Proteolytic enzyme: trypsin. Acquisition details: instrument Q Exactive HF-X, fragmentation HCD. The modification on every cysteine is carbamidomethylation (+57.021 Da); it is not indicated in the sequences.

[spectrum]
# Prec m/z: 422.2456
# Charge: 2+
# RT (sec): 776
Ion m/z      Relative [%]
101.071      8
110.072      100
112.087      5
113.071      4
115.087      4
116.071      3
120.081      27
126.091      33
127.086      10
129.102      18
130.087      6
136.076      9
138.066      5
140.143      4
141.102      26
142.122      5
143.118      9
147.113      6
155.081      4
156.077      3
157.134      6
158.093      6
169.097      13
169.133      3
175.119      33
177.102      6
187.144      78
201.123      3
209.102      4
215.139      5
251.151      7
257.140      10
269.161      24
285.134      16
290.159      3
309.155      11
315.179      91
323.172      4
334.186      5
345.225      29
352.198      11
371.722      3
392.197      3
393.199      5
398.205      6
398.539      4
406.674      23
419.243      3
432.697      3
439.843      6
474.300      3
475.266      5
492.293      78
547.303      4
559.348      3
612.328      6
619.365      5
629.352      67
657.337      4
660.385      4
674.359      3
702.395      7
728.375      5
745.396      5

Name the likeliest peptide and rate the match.
TIHFGIR - 98%

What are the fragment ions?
[(110.07, "immonium H"), (315.18, "y5^2+"), (187.14, "a2"), (492.29, "y4"), (629.35, "y5"), (175.12, "y1"), (345.23, "y3"), (120.08, "immonium F"), (285.13, "int(HF)"), (352.20, "b3"), (257.14, "int(HF-28)"), (251.15, "int(IH)"), (612.33, "y5-17"), (158.09, "y1-17"), (334.19, "b3-18"), (475.27, "y4-17"), (112.09, "immonium R-17"), (215.14, "b2"), (371.72, "y6^2+")]